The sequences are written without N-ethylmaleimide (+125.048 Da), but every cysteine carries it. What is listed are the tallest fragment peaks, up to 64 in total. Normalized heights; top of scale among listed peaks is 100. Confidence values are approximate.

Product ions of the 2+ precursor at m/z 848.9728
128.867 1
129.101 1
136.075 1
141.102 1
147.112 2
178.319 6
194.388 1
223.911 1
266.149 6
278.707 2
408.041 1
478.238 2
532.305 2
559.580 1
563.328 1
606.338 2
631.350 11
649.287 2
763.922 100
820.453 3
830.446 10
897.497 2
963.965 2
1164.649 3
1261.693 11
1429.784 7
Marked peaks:
147.112: y1+ +K
532.305: y6+
1164.649: y12+
1261.693: y13+ +P
631.350: y13++
1429.784: y15+ +PA
763.922: y16++ +P
129.101: y1-H2O+
266.149: APP internal
Top hit: VAPPAPPAVFAFAGSAVK (confidence 0.90)
Elemental formula: C82H125N19O20 | Calculated monoisotopic mass: 1695.9348 Da | Mass error: -2.2 ppm | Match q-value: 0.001 | Stretches of unproven order: V1-A2, P4-A5, P7-F12, A13-V17

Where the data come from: Species in the dataset: Yarrowia lipolytica and Rhodotorula toruloides. Conditions of this sample: strain: IFO0880; material: cells; method: label-free data-dependent acquisition, Orbitrap Fusion Lumos. Digestion enzyme: trypsin. Ion dissociation was performed by HCD.